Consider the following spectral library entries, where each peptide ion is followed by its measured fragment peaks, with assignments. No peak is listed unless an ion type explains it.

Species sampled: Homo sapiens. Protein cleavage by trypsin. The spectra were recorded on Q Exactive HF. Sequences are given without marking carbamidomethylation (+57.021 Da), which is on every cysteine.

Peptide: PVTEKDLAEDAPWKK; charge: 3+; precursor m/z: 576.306
picco 129.103: 93 [y1-H2O]
picco 130.087: 18 [y1-NH3]
picco 147.113: 31 [y1]
picco 159.092: 5 [imm. W]
picco 169.134: 100 [a2]
picco 173.129: 8 [internal VT-CO]
picco 197.129: 27 [b2]
picco 201.124: 13 [internal VT]
picco 203.103: 21 [internal TE-CO]
picco 213.086: 9 [internal TE-H2O]
picco 231.098: 13 [internal TE]
picco 256.145: 8 [internal PW-CO]
picco 275.209: 19 [y2]
picco 284.140: 21 [internal PW]
picco 315.183: 8 [internal WK]
picco 412.236: 15 [internal PWK]
picco 427.218: 6 [b4]
picco 461.285: 6 [y3]
picco 474.221: 11 [internal TEKD]
picco 558.345: 32 [y4]
picco 629.383: 19 [y5]
picco 650.852: 9 [y11²⁺]
picco 670.339: 6 [b6]
picco 744.404: 16 [y6]
picco 765.896: 19 [y13²⁺]
picco 815.429: 8 [y14²⁺]
picco 815.935: 9 [y14²⁺ 13C]
picco 855.444: 6 [y7-H2O]
picco 873.450: 20 [y7]
picco 944.484: 20 [y8]
picco 1057.575: 7 [y9]
picco 1169.561: 5 [b11]
picco 1172.596: 15 [y10]
Posterior probability: 99%

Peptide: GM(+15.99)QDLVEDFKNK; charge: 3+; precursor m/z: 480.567
picco 120.081: 38 [imm. F]
picco 129.102: 100 [y1-H2O]
picco 130.087: 17 [y1-NH3]
picco 141.066: 44 [b2-CH4SO]
picco 147.113: 22 [y1]
picco 205.064: 29 [b2]
picco 244.130: 10 [y2-NH3]
picco 261.156: 42 [y2]
picco 268.664: 29 [y4²⁺]
picco 326.177: 7 [y5²⁺]
picco 344.146: 8 [internal VED]
picco 357.177: 16 [internal QDL]
picco 372.226: 8 [y3-NH3]
picco 381.694: 13 [y6-H2O²⁺]
picco 384.151: 12 [b4-CH4SO]
picco 389.251: 23 [y3]
picco 390.700: 8 [y6²⁺]
picco 440.231: 21 [y7²⁺]
picco 448.151: 10 [b4]
picco 459.235: 7 [precursor-CH4SO³⁺]
picco 497.235: 30 [b5-CH4SO]
picco 533.243: 8 [a5]
picco 536.322: 32 [y4]
picco 561.234: 8 [b5]
picco 596.304: 14 [b6-CH4SO]
picco 609.314: 14 [y10-H2O²⁺]
picco 609.807: 17 [y10-NH3²⁺]
picco 651.347: 40 [y5]
picco 762.379: 20 [y6-H2O]
picco 763.371: 11 [y6-NH3]
picco 780.390: 67 [y6]
picco 879.459: 22 [y7]
picco 992.544: 9 [y8]
Posterior probability: 99%

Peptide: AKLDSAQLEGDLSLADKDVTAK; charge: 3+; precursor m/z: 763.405
picco 129.102: 100 [y1-H2O]
picco 130.087: 14 [y1-NH3]
picco 147.113: 32 [y1]
picco 200.139: 24 [b2]
picco 201.124: 13 [y2-NH3]
picco 218.150: 10 [y2]
picco 661.390: 10 [y6]
picco 714.385: 10 [b7]
picco 776.422: 13 [y7]
picco 847.451: 25 [y8]
picco 956.517: 33 [b9]
picco 960.535: 15 [y9]
picco 1045.042: 12 [y20²⁺]
picco 1047.573: 21 [y10]
picco 1128.553: 17 [b11]
picco 1332.702: 13 [y13]
picco 1461.748: 10 [y14]
Posterior probability: 99%

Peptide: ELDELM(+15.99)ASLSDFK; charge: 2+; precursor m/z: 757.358
picco 120.081: 52 [imm. F]
picco 129.102: 56 [y1-H2O]
picco 130.086: 18 [y1-NH3]
picco 147.113: 41 [y1]
picco 173.129: 18 [internal SL-CO]
picco 201.123: 22 [internal SL]
picco 215.140: 100 [a2]
picco 217.083: 11 [internal DE-CO]
picco 225.124: 38 [b2-H2O]
picco 229.120: 12 [internal LD]
picco 243.135: 20 [b2]
picco 245.077: 66 [internal DE]
picco 294.182: 54 [y2]
picco 340.152: 44 [b3-H2O]
picco 358.162: 30 [b3]
picco 409.213: 12 [y3]
picco 469.194: 26 [b4-H2O]
picco 496.241: 34 [y4]
picco 582.276: 15 [b5-H2O]
picco 609.323: 18 [y5]
picco 696.359: 44 [y6]
picco 767.396: 70 [y7]
picco 850.433: 47 [y8-CH4SO]
picco 914.430: 56 [y8]
picco 963.519: 24 [y9-CH4SO]
picco 1027.515: 26 [y9]
picco 1156.564: 10 [y10]
picco 1271.593: 19 [y11]
Posterior probability: 99%